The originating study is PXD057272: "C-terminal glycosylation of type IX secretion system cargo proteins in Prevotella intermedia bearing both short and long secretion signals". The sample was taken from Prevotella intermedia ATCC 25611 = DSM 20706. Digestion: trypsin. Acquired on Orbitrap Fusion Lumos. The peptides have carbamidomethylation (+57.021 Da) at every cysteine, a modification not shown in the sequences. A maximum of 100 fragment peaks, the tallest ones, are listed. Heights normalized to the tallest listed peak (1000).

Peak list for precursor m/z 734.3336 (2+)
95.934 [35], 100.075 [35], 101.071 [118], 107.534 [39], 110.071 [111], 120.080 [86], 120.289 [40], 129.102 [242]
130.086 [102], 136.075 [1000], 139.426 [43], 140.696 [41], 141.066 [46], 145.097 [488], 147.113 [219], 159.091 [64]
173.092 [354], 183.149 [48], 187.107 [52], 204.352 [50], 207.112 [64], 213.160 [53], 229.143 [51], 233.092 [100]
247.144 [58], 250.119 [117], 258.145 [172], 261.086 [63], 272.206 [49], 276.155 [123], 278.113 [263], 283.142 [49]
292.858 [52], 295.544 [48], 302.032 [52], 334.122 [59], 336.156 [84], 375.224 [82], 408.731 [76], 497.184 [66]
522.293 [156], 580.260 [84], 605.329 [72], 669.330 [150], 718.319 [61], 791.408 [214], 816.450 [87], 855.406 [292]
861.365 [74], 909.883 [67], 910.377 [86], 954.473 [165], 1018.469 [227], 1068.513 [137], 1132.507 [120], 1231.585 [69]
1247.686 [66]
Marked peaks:
mz,ion
147.113,y1
276.155,y2
375.224,y3
522.293,y4
669.330,y5
855.406,y6
1018.469,y7
1132.507,y8
173.092,b2
336.156,b3
129.102,y1-H2O
130.086,y1-NH3
258.145,y2-H2O
605.329,y5-CH4SO
791.408,y6-CH4SO
954.473,y7-CH4SO
1068.513,y8-CH4SO
1231.585,y9-CH4SO
145.097,a2
247.144,FV internal
250.119,YN-CO internal
278.113,YN internal
334.122,WM[Oxidation] internal
497.184,YWM[Oxidation] internal
580.260,WM[Oxidation]FV internal
120.080,imm. F
136.075,imm. Y
159.091,imm. W
Plausible peptides:
  TAYNYWM[Oxidation]FVEK, 99%
Chemical formula: C70H94N14O19S
Theoretical neutral mass: 1466.6540 Da
Error: -0.9 ppm
Intensity explained: 75%
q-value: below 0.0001
Order taken from the database: T1-A2